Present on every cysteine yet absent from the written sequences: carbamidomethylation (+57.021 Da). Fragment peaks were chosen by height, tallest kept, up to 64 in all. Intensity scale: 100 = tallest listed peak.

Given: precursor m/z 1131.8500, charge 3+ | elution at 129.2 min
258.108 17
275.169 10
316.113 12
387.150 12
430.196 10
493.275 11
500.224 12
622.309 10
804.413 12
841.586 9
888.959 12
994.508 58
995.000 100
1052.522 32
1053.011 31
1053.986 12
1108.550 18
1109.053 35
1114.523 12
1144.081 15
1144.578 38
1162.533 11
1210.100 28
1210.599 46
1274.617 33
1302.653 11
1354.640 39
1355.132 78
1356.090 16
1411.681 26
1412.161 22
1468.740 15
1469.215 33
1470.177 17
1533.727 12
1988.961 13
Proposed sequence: no reliable match

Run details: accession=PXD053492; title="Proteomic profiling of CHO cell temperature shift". The biological material was derived from Cricetulus griseus. Experimental condition: strain: CHO-K1 (monoclonal antibody producing); material: cells; medium: SFM-II; treatment: temperature shift to 31 °C. Proteins were subjected to digestion with trypsin. Instrument and fragmentation method: Orbitrap Eclipse, HCD.